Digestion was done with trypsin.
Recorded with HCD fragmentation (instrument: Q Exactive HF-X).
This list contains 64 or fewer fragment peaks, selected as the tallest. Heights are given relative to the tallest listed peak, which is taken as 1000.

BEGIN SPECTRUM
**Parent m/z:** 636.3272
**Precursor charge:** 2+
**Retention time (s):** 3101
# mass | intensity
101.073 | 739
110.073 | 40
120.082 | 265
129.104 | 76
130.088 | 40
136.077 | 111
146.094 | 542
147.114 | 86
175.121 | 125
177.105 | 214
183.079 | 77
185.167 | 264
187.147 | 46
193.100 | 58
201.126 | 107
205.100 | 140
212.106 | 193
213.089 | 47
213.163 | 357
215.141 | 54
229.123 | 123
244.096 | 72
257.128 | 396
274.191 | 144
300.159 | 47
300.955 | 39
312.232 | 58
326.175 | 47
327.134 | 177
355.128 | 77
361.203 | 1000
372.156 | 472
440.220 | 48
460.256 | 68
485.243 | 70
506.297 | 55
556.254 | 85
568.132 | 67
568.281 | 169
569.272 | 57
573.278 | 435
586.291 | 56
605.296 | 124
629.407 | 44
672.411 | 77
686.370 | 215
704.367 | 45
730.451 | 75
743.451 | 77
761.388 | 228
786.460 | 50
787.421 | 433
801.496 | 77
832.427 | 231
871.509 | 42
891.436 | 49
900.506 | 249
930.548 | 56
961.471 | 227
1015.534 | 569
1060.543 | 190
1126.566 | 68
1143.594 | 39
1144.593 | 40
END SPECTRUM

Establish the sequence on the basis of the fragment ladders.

The precursor ion (m/z 636.3272, charge 2+) has a neutral mass of 1270.640 Da.

y ions in order from the C-terminus, measured from water plus a proton (19.018):
y1 175.121: +156.103 = R
y2 361.203: +186.082 = W
y? 686.370: +325.167 = unidentified residues
y? 787.421: +101.051 = T
y? 900.506: +113.085 = L/I
y? 1015.534: +115.028 = D
y? 1143.594: +128.060 = Q
Step from the final y ion to the whole peptide (MH+): 128.05 = a gap (could be Q, or A + G, in either order)

b ions read from the N-terminal end; the starting point is a proton (1.007):
b2 257.128: +256.121 = perhaps Q + Q
b3 372.156: +115.028 = D
b4 485.243: +113.087 = L/I
b5 586.291: +101.048 = T

Result: (128.05 Da)QDLT(325.167 Da)WR, incomplete where a mass is shown. Any L could be I.

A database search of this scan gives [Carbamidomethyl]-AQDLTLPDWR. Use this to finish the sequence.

128.05: [Carbamidomethyl]-A, 128.059 by calculation
325.167: LPD, 325.164 by calculation
The whole peptide comes to 1270.631 Da, against 1270.640 measured.

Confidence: high
Peak identities: 361.203 [y2], 101.073 [a1], 1015.534 [y8], 372.156 [b3], 787.421 [y6], 257.128 [b2], 900.506 [y7], 686.370 [y5], 568.281 [b5-H2O], 175.121 [y1], 229.123 [int DL], 201.126 [int DL-CO], 556.254 [y4-NH3], 355.128 [b3-NH3], 244.096 [int QD], 485.243 [b4], 1126.566 [y9-NH3], 586.291 [b5], 215.141 [int LT], 213.089 [int PD], 326.175 [int LPD], 187.147 [int LT-CO], 1144.593 [y9 iso1], 1143.594 [y9]